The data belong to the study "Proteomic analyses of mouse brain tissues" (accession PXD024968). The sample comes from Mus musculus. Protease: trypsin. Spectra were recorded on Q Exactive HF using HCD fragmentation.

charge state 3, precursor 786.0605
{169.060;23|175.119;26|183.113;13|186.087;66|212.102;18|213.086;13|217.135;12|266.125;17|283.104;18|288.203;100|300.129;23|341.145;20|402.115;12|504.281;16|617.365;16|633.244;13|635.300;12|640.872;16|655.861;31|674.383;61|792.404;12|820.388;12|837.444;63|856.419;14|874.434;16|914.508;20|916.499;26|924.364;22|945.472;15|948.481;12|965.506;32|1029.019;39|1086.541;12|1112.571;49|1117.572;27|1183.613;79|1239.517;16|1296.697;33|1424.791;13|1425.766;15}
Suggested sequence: NANPNEYEKIAFQYGITDLR - secure, 99%
Modified residues: none; Formula: C105H158N28O34; Precursor mass error: +4.3 ppm; Matched intensity: 67%; Backbone bonds with an ion: 13 of 19; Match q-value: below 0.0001; Order not fixed by the main ion series: N1-A2, P4-E8, T17-D18
Ion assignments: 175.119: y1, 288.203: y2, 504.281: y4, 617.365: y5, 674.383: y6, 837.444: y7, 965.506: y8, 1112.571: y9, 1183.613: y10, 1296.697: y11, 1424.791: y12, 1029.019: y17(2+), 186.087: b2, 300.129: b3, 948.481: y8-17, 169.060: b2-17, 283.104: b3-17, 212.102: internal-NP, 341.145: internal-PNE